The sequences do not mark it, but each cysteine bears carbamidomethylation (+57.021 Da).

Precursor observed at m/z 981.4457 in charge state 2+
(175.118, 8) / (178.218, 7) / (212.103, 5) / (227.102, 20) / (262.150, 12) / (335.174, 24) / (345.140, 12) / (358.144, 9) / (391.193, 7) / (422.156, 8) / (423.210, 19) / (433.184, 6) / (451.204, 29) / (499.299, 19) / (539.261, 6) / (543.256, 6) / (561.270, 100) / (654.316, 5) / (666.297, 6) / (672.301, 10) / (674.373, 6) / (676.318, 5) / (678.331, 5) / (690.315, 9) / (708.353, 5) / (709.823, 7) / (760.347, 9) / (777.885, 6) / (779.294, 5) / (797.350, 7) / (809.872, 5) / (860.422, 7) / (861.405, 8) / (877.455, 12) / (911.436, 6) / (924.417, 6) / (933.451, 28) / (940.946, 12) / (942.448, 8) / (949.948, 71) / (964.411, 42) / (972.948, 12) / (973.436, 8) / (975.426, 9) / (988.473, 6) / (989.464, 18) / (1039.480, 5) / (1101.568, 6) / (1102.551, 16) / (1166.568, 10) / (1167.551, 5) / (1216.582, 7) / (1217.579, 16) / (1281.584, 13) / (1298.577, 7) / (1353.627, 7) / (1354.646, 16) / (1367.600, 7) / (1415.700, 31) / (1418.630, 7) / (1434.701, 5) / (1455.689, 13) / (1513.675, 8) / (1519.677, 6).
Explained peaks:
y1+ 175.118
b3-H2O+ 212.103
y2+ 262.150
b4+ 345.140
y3+ 391.193
y8-CH4SO+ 988.473
y10-CH4SO+ 1216.582
Rank 1: GTADVTHDLQEM[Oxidation]KEESR
ID confidence: strong, 90%
Molecular formula: C78H128N24O33S
Mass error: -1.4 ppm
Explained intensity: 7%
Bond coverage: 4 of 16
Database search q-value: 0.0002
Precursor neutral mass: 1960.877 Da

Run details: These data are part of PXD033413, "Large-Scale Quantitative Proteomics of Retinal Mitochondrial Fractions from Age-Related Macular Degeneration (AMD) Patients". Sampled organism(s): Homo sapiens. Sample details: material: retinal pigment epithelium, organelle-enriched fraction; clinical group: no AMD (Minnesota Grading System stage 1). Cleavage enzyme: trypsin. Instrument: Orbitrap Fusion Lumos.